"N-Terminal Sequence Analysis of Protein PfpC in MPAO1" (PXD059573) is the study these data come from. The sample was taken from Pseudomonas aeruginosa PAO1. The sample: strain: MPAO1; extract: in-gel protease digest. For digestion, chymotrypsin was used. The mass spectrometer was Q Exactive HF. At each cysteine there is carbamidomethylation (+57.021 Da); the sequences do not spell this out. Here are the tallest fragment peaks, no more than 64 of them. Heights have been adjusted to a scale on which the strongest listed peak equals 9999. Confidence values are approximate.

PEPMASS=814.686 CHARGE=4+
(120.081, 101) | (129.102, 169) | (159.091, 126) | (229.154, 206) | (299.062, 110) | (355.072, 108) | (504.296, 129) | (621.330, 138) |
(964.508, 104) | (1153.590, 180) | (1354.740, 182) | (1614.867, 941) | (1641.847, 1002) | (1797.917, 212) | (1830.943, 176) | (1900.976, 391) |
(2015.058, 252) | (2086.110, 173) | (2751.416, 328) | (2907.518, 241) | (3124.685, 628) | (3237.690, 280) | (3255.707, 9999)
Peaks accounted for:
| m/z | ion |
|---|---|
| 504.296 | y4 |
| 621.330 | b13++ |
| 1153.590 | b12-NH3 |
| 1354.740 | b14 |
| 1614.867 | y14 |
| 1641.847 | b17 |
| 1797.917 | b19 |
| 1830.943 | y16 |
| 2015.058 | y18 |
| 2086.110 | y19 |
| 3255.707 | parent |
Possible identities: {"SGGIRRVAGMNAALATDVGIVRTQNQDRVVM": "60%"}
Precursor neutral mass: 3254.715 Da